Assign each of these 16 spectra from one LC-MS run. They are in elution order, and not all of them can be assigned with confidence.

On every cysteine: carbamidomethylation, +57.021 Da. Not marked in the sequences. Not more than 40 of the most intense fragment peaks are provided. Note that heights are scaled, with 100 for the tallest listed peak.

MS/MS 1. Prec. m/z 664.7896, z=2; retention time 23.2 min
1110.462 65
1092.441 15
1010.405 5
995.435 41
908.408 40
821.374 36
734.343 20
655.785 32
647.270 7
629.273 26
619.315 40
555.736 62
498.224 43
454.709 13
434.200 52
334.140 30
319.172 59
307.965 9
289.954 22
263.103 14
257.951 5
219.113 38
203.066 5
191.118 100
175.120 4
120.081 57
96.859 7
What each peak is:
ion	m/z
y1	175.120
y3	319.172
y4	434.200
y6	619.315
y7	734.343
y8	821.374
y9	908.408
y9++	454.709
y10	995.435
y10++	498.224
y11	1110.462
y11++	555.736
y12++	629.273
b2	219.113
b3	334.140
b10	1010.405
a2	191.118
precursor-H2O++	655.785
internal DS	203.066
internal FD	263.103
immonium F	120.081
Matches:
#1 AFDSSSDGKN(deam)GSR, near certain, 99%
Error: +0.5 ppm
Protein match: Anaerobically-induced outer membrane porin OprE (oprE, G3XDA5)
Location: 268-280
Measured neutral mass: 1327.565 Da

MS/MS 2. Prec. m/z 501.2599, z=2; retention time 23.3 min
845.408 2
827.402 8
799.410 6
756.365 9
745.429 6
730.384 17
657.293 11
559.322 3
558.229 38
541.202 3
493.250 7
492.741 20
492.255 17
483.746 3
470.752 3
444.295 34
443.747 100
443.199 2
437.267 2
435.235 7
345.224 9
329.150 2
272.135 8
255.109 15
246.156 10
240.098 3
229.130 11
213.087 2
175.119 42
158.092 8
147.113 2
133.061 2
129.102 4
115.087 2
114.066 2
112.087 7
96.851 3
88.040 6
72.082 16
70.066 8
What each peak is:
ion	m/z
y1	175.119
y2	246.156
y3	345.224
y4	444.295
y5	559.322
y7	730.384
y8++	443.747
b2	272.135
b4	443.199
b5	558.229
b6	657.293
b6++	329.150
b7	756.365
b8	827.402
y1-NH3	158.092
y2-NH3	229.130
y8-NH3++	435.235
b2-NH3	255.109
b5-NH3	541.202
a1	88.040
a8	799.410
precursor-H2O++	492.255
precursor-NH3++	492.741
immonium V	72.082
immonium R-NH3	112.087
Matches:
#1 DRGNDVVAR, near certain, 99%
Error: +0.2 ppm
Protein match: DUF2599 domain-containing protein (PA1914, Q9I2J0)
Location: 26-34
Measured neutral mass: 1000.505 Da

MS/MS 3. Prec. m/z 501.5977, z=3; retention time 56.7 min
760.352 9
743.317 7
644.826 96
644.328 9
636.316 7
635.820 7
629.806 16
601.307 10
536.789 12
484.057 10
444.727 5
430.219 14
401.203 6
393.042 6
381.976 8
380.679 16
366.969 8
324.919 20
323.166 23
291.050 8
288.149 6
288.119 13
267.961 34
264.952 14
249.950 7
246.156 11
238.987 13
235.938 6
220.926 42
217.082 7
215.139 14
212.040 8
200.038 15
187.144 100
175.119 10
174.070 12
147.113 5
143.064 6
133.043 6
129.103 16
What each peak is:
ion	m/z
y1	175.119
y5++	323.166
y6	760.352
y6++	380.679
y7++	444.727
y9++	536.789
y10++	601.307
y11++	644.826
y11+++	430.219
b2	215.139
y11-H2O++	635.820
y11-NH3++	636.316
a2	187.144
internal SE	217.082
internal SEA	288.119
internal ISEA	401.203
immonium C(cam)	133.043
Matches:
#1 TISEALKN(deam)GRPCR, near certain, 98%
Error: +2.8 ppm
Protein match: Bifunctional protein PutA (putA, Q9I5F6)
Location: 192-204
Measured neutral mass: 1501.771 Da

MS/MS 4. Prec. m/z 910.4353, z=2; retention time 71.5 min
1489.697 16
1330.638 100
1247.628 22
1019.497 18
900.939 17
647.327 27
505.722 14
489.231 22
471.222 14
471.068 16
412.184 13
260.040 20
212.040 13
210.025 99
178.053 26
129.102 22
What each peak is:
ion	m/z
y5	647.327
y9	1019.497
b5	489.231
b14	1330.638
b5-H2O	471.222
precursor-H2O++	900.939
Matches:
#1 SKDGTPVDASVDGTWQR selected as M+1, very likely, 90%
Protein match: Vitamin B12-dependent ribonucleotide reductase (nrdJa, Q9HT76)
Location: 54-70
Measured neutral mass: 1818.856 Da (M+1 peak)

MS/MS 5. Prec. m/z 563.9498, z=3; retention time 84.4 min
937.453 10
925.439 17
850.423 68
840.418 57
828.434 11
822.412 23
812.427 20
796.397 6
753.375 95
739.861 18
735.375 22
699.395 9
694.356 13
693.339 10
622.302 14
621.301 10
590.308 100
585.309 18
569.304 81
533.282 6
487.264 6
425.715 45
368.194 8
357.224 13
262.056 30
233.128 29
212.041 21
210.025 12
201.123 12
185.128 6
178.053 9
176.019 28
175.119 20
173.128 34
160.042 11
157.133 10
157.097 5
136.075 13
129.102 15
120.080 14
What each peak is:
ion	m/z
y1	175.119
y4	533.282
y5	590.308
y7	850.423
y7++	425.715
y8	937.453
b2	201.123
b3	357.224
b5	569.304
b8	840.418
b7-H2O	735.375
b7-H2O++	368.194
b8-H2O	822.412
a2	173.128
a8	812.427
immonium Y	136.075
Matches:
#1 SLRPDPSSPYGMNIR, near certain, 99%
Error: -1.7 ppm
Protein match: Arginine deiminase (arcA, P13981)
Location: 305-319
Measured neutral mass: 1688.828 Da

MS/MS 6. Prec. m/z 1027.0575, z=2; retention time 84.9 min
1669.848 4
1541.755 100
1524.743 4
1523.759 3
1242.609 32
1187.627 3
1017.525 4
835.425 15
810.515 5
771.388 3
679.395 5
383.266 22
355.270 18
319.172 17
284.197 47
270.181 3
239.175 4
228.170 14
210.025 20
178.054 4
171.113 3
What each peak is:
ion	m/z
y3	319.172
y13	1242.609
y16	1541.755
y16++	771.388
y17	1669.848
y17++	835.425
b2	171.113
b3	284.197
b4	383.266
b8	810.515
a4	355.270
internal VK	228.170
internal GIV	270.181
Matches:
#1 LGIVKPTTPGALGEVGQDGSR selected as M+1, very likely, 90%
Protein match: Chain-length determining protein (PA0938, Q9I520)
Location: 257-277
Measured neutral mass: 2052.100 Da (M+1 peak)

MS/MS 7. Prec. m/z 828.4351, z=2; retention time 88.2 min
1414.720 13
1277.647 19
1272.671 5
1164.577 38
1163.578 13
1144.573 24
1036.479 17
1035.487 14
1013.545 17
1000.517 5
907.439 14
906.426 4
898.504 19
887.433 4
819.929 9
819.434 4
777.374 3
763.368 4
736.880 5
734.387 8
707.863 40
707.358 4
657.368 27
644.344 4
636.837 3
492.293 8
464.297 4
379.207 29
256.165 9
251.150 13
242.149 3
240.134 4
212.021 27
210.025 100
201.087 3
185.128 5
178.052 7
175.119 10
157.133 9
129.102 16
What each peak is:
ion	m/z
y1	175.119
y6	734.387
y8	906.426
y9	1035.487
y10	1163.578
y12++	707.358
b2	242.149
b3	379.207
b4	492.293
a4	464.297
y12++ isotope	707.863
y10 isotope	1164.577
Matches:
#1 LQHLKEGDELMVSR selected as M+1, near certain, 99%
Protein match: Ferredoxin--NADP reductase (fpr, Q9HYK7)
Location: 80-93
Measured neutral mass: 1654.856 Da (M+1 peak)

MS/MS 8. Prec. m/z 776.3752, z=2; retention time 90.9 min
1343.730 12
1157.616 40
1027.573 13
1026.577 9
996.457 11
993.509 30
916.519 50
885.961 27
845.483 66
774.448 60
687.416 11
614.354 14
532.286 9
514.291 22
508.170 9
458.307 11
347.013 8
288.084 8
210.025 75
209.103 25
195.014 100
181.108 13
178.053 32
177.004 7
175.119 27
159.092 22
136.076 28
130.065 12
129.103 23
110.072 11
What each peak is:
ion	m/z
y1	175.119
y4	458.307
y7	687.416
y8	774.448
y9	845.483
y10	916.519
b5	508.170
y11-H2O	1026.577
internal N(deam)GD	288.084
immonium Y	136.076
Matches:
#1 YGN(deam)GDQAASSAAGLLR, very likely, 90%
Error: +2.2 ppm
Protein match: YhdP central domain-containing protein (PA4476, Q9HVU5)
Location: 901-916
Measured neutral mass: 1550.736 Da

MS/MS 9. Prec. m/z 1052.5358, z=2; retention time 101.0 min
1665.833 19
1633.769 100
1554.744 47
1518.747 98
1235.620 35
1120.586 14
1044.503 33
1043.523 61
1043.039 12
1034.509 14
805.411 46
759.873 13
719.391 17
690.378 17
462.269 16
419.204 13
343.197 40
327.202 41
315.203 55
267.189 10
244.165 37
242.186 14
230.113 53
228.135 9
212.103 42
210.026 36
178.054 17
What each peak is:
ion	m/z
y2	244.165
y3	315.203
y4	462.269
y6	690.378
y7	805.411
y11	1235.620
y15	1633.769
b3	230.113
b4	343.197
y9-NH3	1034.509
y14-H2O++	759.873
b3-H2O	212.103
precursor-H2O++	1043.523
internal LK	242.186
Matches:
#1 ASALKPADDSPFVN(deam)EVFAPK, very likely, 90%
Error: +2.2 ppm
Protein match: L-ornithine N(5)-monooxygenase (pvdA, Q51548)
Location: 241-260
Measured neutral mass: 2103.057 Da

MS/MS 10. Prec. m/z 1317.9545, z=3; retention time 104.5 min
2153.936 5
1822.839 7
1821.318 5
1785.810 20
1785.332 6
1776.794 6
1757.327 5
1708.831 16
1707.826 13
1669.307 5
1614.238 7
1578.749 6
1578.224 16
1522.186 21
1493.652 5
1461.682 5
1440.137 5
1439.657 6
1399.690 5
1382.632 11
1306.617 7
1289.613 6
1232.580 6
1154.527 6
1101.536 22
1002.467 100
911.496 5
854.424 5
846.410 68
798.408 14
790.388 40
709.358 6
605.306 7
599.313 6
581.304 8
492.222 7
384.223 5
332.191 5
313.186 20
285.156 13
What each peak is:
ion	m/z
y4	332.191
y5	492.222
y6	605.306
y8	790.388
y10	1002.467
y11	1101.536
y14	1399.690
y17	1707.826
y17++	854.424
y18	1822.839
y28++	1439.657
b4	313.186
b5	384.223
b8	599.313
b10	798.408
b11	911.496
b8-H2O	581.304
b9-H2O	709.358
y17 isotope	1708.831
Matches:
#1 AAVAAGGTQALYDWNGVNQGNAN(deam)GNHQAVVPDGQLCGAGK, likely, 75%
#2 AAVAAGGTQALYDWN(deam)GVNQGNANGNHQAVVPDGQLCGAGK, long shot, 5%
Protein match: Chitin-binding protein CbpD (cbpD, Q9I589)
Location: 54-93
Measured neutral mass: 3950.842 Da

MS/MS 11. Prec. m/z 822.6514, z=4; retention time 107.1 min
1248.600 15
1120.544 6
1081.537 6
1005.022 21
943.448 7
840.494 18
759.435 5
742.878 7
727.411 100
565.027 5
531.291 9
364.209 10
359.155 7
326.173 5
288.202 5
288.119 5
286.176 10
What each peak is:
ion	m/z
y5	531.291
y7	727.411
y7++	364.209
y8	840.494
y19++	1081.537
b3	286.176
internal PVE	326.173
Matches:
#1 VVSMPCTSVYEQQDESYKQSVLPVEVGAR selected as M+2, toss-up, 60%
Measured neutral mass: 3286.576 Da (M+2 peak)

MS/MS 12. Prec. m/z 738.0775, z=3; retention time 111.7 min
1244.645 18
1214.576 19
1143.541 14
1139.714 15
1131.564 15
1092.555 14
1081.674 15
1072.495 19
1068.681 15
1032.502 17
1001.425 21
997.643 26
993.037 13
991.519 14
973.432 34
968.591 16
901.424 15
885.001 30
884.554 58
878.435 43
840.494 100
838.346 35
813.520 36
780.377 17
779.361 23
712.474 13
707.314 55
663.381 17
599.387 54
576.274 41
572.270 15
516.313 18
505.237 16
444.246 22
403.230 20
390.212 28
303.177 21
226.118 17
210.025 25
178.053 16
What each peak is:
ion	m/z
y5	599.387
y6	712.474
y7	813.520
y8	884.554
y9	997.643
y10	1068.681
y11	1139.714
b10	973.432
b11	1072.495
b12	1143.541
b13	1214.576
Matches:
#1 APMGIVSSDDVAAIATLPQVKK selected as M+1, very likely, 90%
Protein match: Pyoverdine export ATP-binding/permease protein PvdT (pvdT, Q9I190)
Location: 342-363
Measured neutral mass: 2211.211 Da (M+1 peak)
Probable second peptide in the scan: KVTDPQAYEVLKPIVVEQR [z=3] - y2 303.177, b4 444.246, y7 840.494, y8 968.591, b9 1032.502, y9 1081.674, b10 1131.564

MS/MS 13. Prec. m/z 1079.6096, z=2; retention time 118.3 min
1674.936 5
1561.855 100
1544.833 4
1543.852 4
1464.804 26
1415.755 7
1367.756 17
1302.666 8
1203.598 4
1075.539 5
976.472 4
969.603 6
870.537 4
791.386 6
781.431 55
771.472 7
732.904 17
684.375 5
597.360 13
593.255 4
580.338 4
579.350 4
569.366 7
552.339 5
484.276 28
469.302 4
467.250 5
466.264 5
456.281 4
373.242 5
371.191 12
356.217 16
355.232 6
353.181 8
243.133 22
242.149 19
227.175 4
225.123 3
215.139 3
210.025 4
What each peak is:
ion	m/z
y7	771.472
y8	870.537
y9	969.603
y13	1367.756
y13++	684.375
y14	1464.804
y14++	732.904
y15	1561.855
y15++	781.431
y16	1674.936
b2	243.133
b3	356.217
b4	484.276
b5	597.360
y5-NH3	569.366
y15-H2O	1543.852
y15-NH3	1544.833
b2-H2O	225.123
b4-H2O	466.264
b4-NH3	467.250
b5-H2O	579.350
b5-NH3	580.338
a2	215.139
a4	456.281
internal LQ	242.149
internal ELQ-H2O	353.181
internal LQL	355.232
internal ELQ	371.191
internal PPPGED	593.255
Matches:
#1 LELQLPPPGEDVVGQVQVIK, very likely, 90%
Error: +0.1 ppm
Protein match: L,D-TPase catalytic domain-containing protein (PA2854, Q9HZZ0)
Location: 24-43
Measured neutral mass: 2157.205 Da

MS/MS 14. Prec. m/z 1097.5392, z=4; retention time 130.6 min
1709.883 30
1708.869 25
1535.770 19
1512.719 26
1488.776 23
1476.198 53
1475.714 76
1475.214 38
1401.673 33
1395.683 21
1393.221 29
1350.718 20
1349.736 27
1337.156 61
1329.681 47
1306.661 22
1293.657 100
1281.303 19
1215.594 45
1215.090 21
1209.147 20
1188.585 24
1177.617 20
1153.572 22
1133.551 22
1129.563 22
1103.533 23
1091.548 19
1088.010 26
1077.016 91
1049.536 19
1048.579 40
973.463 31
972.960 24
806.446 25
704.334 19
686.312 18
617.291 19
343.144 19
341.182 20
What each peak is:
ion	m/z
y14	1512.719
y20++	1077.016
y21++	1133.551
y22++	1215.090
y35+++	1281.303
y22++ isotope	1215.594
Matches:
#1 NSPNMWSLASVDEKLGQVYLPLGNQMPDQWGGNRTPGAEK selected as M+2, toss-up, 55%
Measured neutral mass: 4386.128 Da (M+2 peak)

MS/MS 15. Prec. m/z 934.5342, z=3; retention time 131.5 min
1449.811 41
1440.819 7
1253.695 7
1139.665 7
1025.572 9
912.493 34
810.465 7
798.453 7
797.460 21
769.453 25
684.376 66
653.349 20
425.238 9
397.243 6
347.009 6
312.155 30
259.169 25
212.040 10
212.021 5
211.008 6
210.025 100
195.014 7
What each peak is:
ion	m/z
y6	684.376
y7	797.460
y8	912.493
y9	1025.572
y11	1253.695
y13	1449.811
b9	810.465
internal PVD	312.155
internal SLVP	397.243
internal PVDI	425.238
internal PVDILD	653.349
Matches:
#1 LVGADVALALESLVPVDILDLPVGQQR selected as M+1, very likely, 90%
Protein match: aminomethyltransferase (gcvT2, Q9I140)
Location: 62-88
Measured neutral mass: 2800.581 Da (M+1 peak)

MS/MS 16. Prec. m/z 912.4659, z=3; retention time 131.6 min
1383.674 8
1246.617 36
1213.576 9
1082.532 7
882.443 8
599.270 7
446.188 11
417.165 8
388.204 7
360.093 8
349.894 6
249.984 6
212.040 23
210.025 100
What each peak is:
ion	m/z
y4	599.270
y7	882.443
y9	1082.532
y10	1213.576
y12	1383.674
Matches:
#1 VEPVLGCQLQQVLGMAEGLICYTR selected as M+1, toss-up, 60%
Measured neutral mass: 2734.376 Da (M+1 peak)

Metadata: The sample material stems from Pseudomonas aeruginosa PAO1. The study asks how Pseudomonas aeruginosa changes its proteome when it senses siderophores made by other microbes (xenosiderophores). PAO1 was grown under iron starvation with or without different xenosiderophores, and cell lysates were analysed by shotgun proteomics in biological triplicates. Experimental condition: strain: PAO1; material: cell lysate; medium: iron-starvation medium. Proteins were digested with trypsin. The spectra were recorded on Q Exactive.